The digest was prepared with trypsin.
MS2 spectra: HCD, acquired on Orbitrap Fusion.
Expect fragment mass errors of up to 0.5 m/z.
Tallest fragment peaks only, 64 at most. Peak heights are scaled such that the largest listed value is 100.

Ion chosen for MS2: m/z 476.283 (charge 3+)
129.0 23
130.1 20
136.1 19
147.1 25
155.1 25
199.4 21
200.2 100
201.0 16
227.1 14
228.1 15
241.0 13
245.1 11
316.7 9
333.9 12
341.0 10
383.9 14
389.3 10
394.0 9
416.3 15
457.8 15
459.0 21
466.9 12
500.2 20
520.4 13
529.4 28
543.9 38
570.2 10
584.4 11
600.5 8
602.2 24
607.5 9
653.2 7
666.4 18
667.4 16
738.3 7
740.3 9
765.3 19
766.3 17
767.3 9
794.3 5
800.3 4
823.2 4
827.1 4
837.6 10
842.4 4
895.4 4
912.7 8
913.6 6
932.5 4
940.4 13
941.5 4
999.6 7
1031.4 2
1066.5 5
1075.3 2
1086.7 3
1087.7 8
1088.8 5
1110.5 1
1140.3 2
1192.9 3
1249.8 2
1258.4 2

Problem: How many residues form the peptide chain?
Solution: Its length is 13 residues.

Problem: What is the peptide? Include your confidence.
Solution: NILSSFVHLGVLK (0.90)

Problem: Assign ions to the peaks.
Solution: a2 = 200.2 | y10^2 = 543.9 | y5 = 529.4 | y1 = 147.1 | y1-18 = 129.0 | y9^2 = 500.2 | y6 = 666.4 | b2 = 228.1 | y4 = 416.3 | y6^2 = 333.9 | b11^2 = 584.4 | y11^2 = 600.5 | y9 = 999.6 | y10 = 1086.7